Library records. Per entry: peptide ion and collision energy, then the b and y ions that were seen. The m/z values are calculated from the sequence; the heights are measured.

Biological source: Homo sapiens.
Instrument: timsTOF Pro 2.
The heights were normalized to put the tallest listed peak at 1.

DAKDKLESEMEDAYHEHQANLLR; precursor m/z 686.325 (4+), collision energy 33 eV
288.20; 0.557 y2 | 293.69; 0.247 y5^2 | 315.17; 0.423 b3 | 400.71; 0.577 b7^2 | 426.25; 0.577 y7^2
430.19; 0.732 b4 | 444.23; 0.124 b8^2 | 490.77; 0.268 y8^2 | 508.75; 0.722 b9^2 | 515.33; 0.258 y4
558.29; 0.268 b5 | 559.30; 0.278 y9^2 | 574.27; 0.258 b10^2 | 586.37; 0.464 y5 | 638.79; 0.237 b11^2
640.83; 1.000 y10^2 | 671.37; 0.505 b6 | 676.35; 0.598 y11^2 | 696.30; 0.371 b12^2 | 714.43; 0.289 y6
733.86; 0.722 y12^2 | 798.38; 0.268 y13^2 | 800.41; 0.206 b7 | 851.48; 0.598 y7 | 863.90; 0.474 y14^2
881.88; 0.433 b15^2 | 887.45; 0.454 b8 | 928.42; 0.649 y15^2 | 946.40; 0.103 b16^2 | 980.53; 0.402 y8
1016.49; 0.598 b9 | 1036.46; 0.340 y17^2 | 1117.59; 0.134 y9 | 1280.65; 0.381 y10 | 1595.76; 0.103 y13

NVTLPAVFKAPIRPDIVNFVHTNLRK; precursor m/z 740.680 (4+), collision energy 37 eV
214.12; 0.056 b2 | 315.17; 0.317 b3 | 384.73; 0.211 y6^2 | 428.25; 0.133 b4 | 530.34; 0.344 y4
564.82; 0.161 y9^2 | 614.35; 0.395 y10^2 | 631.39; 0.172 y5 | 704.43; 0.328 b13^2 | 768.45; 0.300 y6
810.47; 0.178 b15^2 | 854.98; 0.228 y14^2 | 867.01; 0.272 b16^2 | 867.52; 0.056 y7 | 916.54; 0.250 b17^2
960.05; 0.133 y16^2 | 995.57; 1.000 y17^2 | 1059.62; 0.544 y18^2 | 1128.63; 0.189 y9 | 1133.15; 0.406 y19^2
1182.69; 0.056 y20^2 | 1218.21; 0.072 y21^2 | 1266.73; 0.144 y22^2 | 1272.71; 0.061 b23^2 | 1455.81; 0.150 y12
1552.86; 0.117 y13

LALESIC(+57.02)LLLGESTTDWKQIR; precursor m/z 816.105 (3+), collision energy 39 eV
288.20; 0.397 y2 | 298.21; 0.380 b3 | 416.26; 0.471 y3 | 427.26; 0.463 b4 | 514.29; 0.215 b5
524.28; 0.372 y8^2 | 544.36; 0.653 y4 | 567.80; 0.529 y9^2 | 627.37; 0.099 b6 | 632.32; 0.107 y10^2
660.83; 1.000 y11^2 | 717.37; 0.306 y12^2 | 730.44; 0.289 y5 | 773.91; 0.091 y13^2 | 787.40; 0.091 b7
830.46; 0.380 y14^2 | 845.46; 0.256 y6 | 900.49; 0.364 b8 | 910.47; 0.397 y15^2 | 946.51; 0.380 y7
967.01; 0.595 y16^2 | 1010.53; 0.554 y17^2 | 1013.57; 0.215 b9 | 1047.56; 0.488 y8 | 1075.05; 0.380 y18^2
1131.59; 0.438 y19^2 | 1134.59; 0.198 y9 | 1167.11; 0.678 y20^2 | 1263.63; 0.083 y10 | 1320.65; 0.735 y11
1433.74; 0.182 y12 | 1546.82; 0.198 y13 | 1659.91; 0.182 y14

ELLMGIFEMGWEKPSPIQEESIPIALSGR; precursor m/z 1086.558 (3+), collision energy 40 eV
243.13; 0.540 b2 | 319.17; 0.317 y3 | 356.22; 0.159 b3 | 357.22; 0.333 y7^2 | 432.26; 0.714 y4
487.26; 0.175 b4 | 503.29; 0.556 y5 | 544.28; 0.349 b5 | 650.35; 0.397 y12^2 | 657.36; 0.159 b6
713.43; 0.683 y7 | 755.42; 0.857 y14^2 | 798.93; 0.222 y15^2 | 826.51; 0.714 y8 | 847.46; 0.508 y16^2
911.51; 0.317 y17^2 | 913.55; 0.651 y9 | 933.48; 0.587 b8 | 976.03; 0.175 y18^2 | 979.99; 0.159 b17^2
1042.59; 0.540 y10 | 1044.02; 0.381 b18^2 | 1064.52; 0.381 b9 | 1069.07; 0.619 y19^2 | 1097.58; 1.000 y20^2
1121.54; 0.175 b10 | 1163.10; 0.793 y21^2 | 1171.63; 0.159 y11 | 1227.62; 0.793 y22^2 | 1273.12; 0.540 b22^2
1299.69; 0.444 y12 | 1301.15; 0.825 y23^2 | 1357.70; 0.889 y24^2 | 1378.19; 0.190 b24^2 | 1386.21; 0.428 y25^2
1508.27; 0.159 y27^2 | 1513.77; 0.460 b27^2

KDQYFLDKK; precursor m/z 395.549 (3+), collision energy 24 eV
244.13; 0.306 b2 | 275.21; 1.000 y2 | 390.23; 0.592 y3 | 407.23; 0.112 y6^2 | 471.26; 0.367 y7^2
503.32; 0.449 y4 | 535.25; 0.439 b4 | 650.39; 0.521 y5 | 813.45; 0.449 y6 | 910.43; 0.531 b7

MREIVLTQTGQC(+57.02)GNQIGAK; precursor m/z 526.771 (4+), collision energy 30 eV
275.17; 0.782 y3 | 288.15; 0.207 b2 | 388.26; 0.974 y4 | 417.19; 0.292 b3 | 486.27; 0.106 b8^2
516.31; 0.292 y5 | 530.28; 0.372 b4 | 629.33; 0.904 b11^2 | 629.34; 1.000 b5 | 630.36; 0.452 y6
631.30; 0.149 y12^2 | 687.38; 0.505 y7 | 847.41; 0.223 y8